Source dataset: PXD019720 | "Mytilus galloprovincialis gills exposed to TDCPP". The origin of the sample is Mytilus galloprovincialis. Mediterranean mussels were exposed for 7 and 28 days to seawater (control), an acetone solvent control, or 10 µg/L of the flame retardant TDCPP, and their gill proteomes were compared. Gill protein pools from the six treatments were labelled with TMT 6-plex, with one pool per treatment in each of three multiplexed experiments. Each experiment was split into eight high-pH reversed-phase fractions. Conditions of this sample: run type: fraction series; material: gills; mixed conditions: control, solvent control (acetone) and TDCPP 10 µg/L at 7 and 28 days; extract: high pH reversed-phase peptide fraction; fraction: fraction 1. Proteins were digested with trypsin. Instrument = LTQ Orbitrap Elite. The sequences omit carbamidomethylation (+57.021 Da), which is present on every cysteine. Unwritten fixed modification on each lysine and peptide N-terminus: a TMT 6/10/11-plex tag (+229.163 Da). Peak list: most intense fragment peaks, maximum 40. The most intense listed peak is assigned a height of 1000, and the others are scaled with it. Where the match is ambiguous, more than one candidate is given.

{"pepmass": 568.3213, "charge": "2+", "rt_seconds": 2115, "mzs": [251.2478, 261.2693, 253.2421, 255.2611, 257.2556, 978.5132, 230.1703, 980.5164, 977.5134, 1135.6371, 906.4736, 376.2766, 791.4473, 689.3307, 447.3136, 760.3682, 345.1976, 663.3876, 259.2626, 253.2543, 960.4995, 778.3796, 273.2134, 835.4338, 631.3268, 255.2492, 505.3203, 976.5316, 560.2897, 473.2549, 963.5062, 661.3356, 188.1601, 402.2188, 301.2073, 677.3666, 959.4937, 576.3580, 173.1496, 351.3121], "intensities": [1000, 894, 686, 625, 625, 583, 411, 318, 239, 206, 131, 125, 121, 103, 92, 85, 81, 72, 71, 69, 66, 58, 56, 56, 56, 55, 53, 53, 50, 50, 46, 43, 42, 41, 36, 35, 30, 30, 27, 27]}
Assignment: DGASEAK [0.90]
Mass error: -0.5 ppm | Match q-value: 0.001
Explained peaks: cleaved tag 230.17, b1 345.20, y1 376.28, b2 402.22, y2 447.31, b3 473.25, b4 560.29, y3 576.36, a5 661.34, y4 663.39, b5 689.33, b6 760.37, y6 791.45, precursor 1135.64